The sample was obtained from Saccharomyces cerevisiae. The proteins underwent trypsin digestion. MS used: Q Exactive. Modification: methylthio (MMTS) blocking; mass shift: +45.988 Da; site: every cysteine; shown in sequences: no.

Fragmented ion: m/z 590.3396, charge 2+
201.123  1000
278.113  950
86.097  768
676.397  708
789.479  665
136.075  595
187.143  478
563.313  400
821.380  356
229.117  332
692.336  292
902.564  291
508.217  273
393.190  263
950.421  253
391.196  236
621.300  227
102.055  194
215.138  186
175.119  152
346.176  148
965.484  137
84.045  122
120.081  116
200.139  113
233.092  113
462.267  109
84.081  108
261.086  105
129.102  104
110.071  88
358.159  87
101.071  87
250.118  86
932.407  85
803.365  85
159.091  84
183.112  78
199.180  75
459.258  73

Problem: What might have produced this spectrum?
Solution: YNILLTSISR 0.99

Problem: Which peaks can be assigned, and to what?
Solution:
internal SI 201.123
b2 278.113
immonium L/I 86.097
y6 676.397
y7 789.479
immonium Y 136.075
internal LT-CO 187.143
y5 563.313
y8 902.564
b3 391.196
internal LT 215.138
y1 175.119
y4 462.267
b2-NH3 261.086
a2 250.118
internal SI-H2O 183.112

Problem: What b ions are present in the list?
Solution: b2 and b3.